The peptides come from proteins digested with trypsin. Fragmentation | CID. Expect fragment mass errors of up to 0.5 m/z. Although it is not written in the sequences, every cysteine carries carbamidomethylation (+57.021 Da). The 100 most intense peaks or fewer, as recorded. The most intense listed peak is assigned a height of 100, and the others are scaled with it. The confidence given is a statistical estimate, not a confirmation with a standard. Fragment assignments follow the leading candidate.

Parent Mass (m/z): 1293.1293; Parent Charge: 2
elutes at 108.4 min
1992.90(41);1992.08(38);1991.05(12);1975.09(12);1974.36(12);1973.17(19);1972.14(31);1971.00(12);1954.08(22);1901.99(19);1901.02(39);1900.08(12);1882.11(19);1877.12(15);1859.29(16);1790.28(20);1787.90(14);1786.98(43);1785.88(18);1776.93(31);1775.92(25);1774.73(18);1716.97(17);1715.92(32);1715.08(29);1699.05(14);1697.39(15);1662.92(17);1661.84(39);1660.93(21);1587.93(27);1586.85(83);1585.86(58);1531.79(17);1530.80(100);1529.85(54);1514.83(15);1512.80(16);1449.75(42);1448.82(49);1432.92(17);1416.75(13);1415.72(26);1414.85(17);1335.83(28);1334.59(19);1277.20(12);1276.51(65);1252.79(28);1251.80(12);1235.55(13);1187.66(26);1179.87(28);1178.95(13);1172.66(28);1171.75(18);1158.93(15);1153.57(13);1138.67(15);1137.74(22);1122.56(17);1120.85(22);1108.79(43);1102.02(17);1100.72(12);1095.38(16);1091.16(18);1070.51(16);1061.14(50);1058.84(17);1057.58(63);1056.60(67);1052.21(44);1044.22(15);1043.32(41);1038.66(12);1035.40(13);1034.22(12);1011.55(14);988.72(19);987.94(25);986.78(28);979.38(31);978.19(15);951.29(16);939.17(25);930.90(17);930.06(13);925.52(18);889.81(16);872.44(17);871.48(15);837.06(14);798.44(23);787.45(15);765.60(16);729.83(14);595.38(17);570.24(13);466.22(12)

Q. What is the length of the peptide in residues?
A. Number of residues: 23.

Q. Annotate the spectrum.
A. 595.38: y5, 925.52: y8, 1056.60: y9, 1171.75: y10, 1448.82: y12, 1585.86: y13, 1785.88: y15, 1900.08: y16, 1971.00: y17, 871.48: b9, 1137.74: b11, 1251.80: b12, 1414.85: b13, 1529.85: b14, 765.60: b14(2+), 1660.93: b15, 1991.05: b18, 1038.66: y9-18, 1512.80: b14-17, 1138.67: b11+i, 1449.75: y12+i

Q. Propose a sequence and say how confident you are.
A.
  VLMSALANAEHNYDMNTDELVVK(+8), firm, 99%

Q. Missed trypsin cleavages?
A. It has none.